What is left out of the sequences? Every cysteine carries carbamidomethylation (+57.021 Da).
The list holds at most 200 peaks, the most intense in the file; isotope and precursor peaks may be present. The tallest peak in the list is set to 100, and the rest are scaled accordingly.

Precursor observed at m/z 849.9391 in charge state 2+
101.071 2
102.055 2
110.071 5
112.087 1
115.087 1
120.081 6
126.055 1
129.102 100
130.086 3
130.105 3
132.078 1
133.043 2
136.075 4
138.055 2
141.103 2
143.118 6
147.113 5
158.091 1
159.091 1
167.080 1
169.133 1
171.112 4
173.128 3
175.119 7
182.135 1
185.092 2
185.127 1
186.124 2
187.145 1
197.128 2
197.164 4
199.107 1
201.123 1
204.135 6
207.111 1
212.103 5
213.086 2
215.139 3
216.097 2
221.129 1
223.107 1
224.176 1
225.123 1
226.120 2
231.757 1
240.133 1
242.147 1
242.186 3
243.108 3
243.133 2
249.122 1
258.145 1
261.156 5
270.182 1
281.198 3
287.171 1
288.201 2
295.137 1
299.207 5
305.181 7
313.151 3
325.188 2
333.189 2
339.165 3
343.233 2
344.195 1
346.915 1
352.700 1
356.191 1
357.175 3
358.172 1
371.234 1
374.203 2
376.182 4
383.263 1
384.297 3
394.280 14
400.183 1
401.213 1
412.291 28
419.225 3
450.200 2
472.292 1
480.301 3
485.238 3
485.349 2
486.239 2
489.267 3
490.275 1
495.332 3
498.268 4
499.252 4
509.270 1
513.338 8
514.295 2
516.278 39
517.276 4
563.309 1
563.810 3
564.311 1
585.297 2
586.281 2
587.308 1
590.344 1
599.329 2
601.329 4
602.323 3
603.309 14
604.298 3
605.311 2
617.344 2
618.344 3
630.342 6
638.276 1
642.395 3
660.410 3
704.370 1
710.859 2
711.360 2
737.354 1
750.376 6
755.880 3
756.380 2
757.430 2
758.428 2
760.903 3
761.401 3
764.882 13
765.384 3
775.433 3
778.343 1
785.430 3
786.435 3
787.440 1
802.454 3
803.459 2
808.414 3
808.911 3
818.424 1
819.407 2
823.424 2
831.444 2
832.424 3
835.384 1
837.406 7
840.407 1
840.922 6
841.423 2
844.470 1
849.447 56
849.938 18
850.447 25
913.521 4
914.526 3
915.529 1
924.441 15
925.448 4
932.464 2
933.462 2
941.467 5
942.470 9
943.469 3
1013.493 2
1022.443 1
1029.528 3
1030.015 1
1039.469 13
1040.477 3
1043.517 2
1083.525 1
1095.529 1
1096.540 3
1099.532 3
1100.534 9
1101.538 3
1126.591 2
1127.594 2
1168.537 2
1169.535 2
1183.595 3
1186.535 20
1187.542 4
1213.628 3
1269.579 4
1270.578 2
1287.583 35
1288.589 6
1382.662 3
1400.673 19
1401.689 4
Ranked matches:
1. GLKLTFDSSFSPNTGK (prob. 99%)
Mods: none
Bond coverage: 14 of 15
From protein: Non-selective voltage-gated ion channel VDAC1 (Vdac1, Q60932)
Residues: 107-122
Species: Mus musculus
Marked peaks: 147.11: y1, 204.14: y2, 305.18: y3, 419.23: y4, 516.28: y5, 603.31: y6, 750.38: y7, 837.41: y8, 924.44: y9, 1039.47: y10, 1186.54: y11, 1287.58: y12, 1400.67: y13, 764.88: y14²⁺, 171.11: b2, 299.21: b3, 412.29: b4, 513.34: b5, 660.41: b6, 775.43: b7, 1183.60: b11, 129.10: y1-H2O, 130.09: y1-NH3, 186.12: y2-H2O, 287.17: y3-H2O, 401.21: y4-H2O, 498.27: y5-H2O, 499.25: y5-NH3, 585.30: y6-H2O, 586.28: y6-NH3, 819.41: y8-H2O, 1022.44: y10-NH3, 1269.58: y12-H2O, 1382.66: y13-H2O, 755.88: y14-H2O²⁺, 281.20: b3-H2O, 394.28: b4-H2O, 495.33: b5-H2O, 642.40: b6-H2O, 757.43: b7-H2O, 932.46: b9-NH3, 143.12: a2, 384.30: a4, 849.94: precursor²⁺, 167.08: int. SP-H2O, 185.09: int. SP, 187.15: int. LT-CO, 197.13: int. LT-H2O, 212.10: int. PN, 215.14: int. LT, 216.10: int. NT, 221.13: int. TF-CO, 242.19: int. LK, 249.12: int. TF, 295.14: int. PNT-H2O, 313.15: int. PNT, 343.23: int. KLT, 400.18: int. SPNT, 120.08: imm. F, 130.11: y1-H2O 13C, 756.38: y14-H2O²⁺ 13C, 765.38: y14²⁺ 13C, 850.45: precursor²⁺ 13C, 925.45: y9 13C, 933.46: b9-NH3 13C, 1040.48: y10 13C, 1187.54: y11 13C, 1270.58: y12-H2O 13C, 1288.59: y12 13C

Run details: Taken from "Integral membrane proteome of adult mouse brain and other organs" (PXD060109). Organism of origin: Mus musculus. Sample conditions: genotype: wild type; material: kidney; extract: integral membrane fraction (carbonate-extracted); time: adult. Proteolytic enzyme: trypsin.